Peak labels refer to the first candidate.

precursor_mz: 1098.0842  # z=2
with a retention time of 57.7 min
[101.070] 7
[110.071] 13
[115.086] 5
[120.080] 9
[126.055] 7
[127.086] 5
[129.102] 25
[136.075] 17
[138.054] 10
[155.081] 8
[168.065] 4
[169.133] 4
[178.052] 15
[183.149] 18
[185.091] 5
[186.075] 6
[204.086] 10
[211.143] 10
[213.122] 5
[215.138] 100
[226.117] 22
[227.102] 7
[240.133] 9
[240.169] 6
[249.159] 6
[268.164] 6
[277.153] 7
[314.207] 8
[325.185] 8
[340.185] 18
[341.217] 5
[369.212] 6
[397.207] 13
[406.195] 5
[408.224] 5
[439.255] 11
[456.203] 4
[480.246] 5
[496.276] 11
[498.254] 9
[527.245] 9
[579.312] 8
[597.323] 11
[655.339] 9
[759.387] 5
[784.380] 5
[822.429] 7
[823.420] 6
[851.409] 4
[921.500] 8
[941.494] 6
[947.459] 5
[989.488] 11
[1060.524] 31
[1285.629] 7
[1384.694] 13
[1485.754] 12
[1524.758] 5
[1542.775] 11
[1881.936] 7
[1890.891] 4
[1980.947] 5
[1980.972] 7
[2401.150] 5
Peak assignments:
  215.138 y2
  314.207 y3
  277.153 b2
  406.195 b3
  989.488 b8
  1060.524 b9
  1285.629 b11
  1384.694 b12
  1485.754 b13
  1542.775 b14
  1881.936 b17
  1524.758 b14-H2O
  249.159 a2
  268.164 int(GPI)
  325.185 int(PQV)
  340.185 int(PIE)
  369.212 int(TGPI)
  397.207 int(GPIE)
  439.255 int(PIEV)
  456.203 int(PQTE)
  527.245 int(PQTEA)
  101.070 Q immonium
  136.075 Y immonium
Top hit: IYEKPQTEAPQVTGPIEVPV [99%]
Formula: C100H159N23O32
Bonds covered: 10 of 19
Order not shown by the fragments: I1-Y2, K4-E8, P10-Q11, P15-E17, P19-V20

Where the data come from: The origin of the sample is Mus musculus. The peptides were measured without protease digestion. Mass spectrometer used: Q Exactive.